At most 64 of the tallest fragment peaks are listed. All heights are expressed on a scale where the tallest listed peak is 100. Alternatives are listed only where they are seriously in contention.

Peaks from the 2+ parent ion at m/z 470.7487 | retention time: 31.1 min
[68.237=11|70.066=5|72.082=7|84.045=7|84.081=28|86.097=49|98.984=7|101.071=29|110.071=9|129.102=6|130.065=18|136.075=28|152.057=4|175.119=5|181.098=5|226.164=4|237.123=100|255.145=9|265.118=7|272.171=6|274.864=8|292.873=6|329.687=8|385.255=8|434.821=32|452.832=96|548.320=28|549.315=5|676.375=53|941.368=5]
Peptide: TYQYLPR
Conf.: near certain
Elemental formula: C44H65N11O12
Calculated mass: 939.4814 Da
Mass error: +1.5 ppm
Explained intensity: 56%
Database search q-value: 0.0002
Precursor neutral mass: 939.483 Da
Stretches of unproven order: T1-Y2
Identified fragments:
[68.237=11 "n/a"|70.066=5 "imm(P)"|72.082=7 "n/a"|84.045=7 "imm(Q-NH3)"|84.081=28 "n/a"|86.097=49 "imm(L/I)"|98.984=7 "n/a"|101.071=29 "imm(Q)"|110.071=9 "n/a"|129.102=6 "n/a"|130.065=18 "n/a"|136.075=28 "imm(Y)"|152.057=4 "n/a"|175.119=5 "y1"|181.098=5 "n/a"|226.164=4 "n/a"|237.123=100 "a2"|255.145=9 "y2-NH3"|265.118=7 "b2"|272.171=6 "y2"|274.864=8 "n/a"|292.873=6 "n/a"|329.687=8 "n/a"|385.255=8 "y3"|434.821=32 "n/a"|452.832=96 "n/a"|548.320=28 "y4"|549.315=5 "n/a"|676.375=53 "y5"|941.368=5 "n/a"]

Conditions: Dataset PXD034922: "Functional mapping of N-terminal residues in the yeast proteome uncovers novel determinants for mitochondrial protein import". Organism of origin: Saccharomyces cerevisiae. Proteins were proteolysed with trypsin. Setup: Q Exactive, HCD.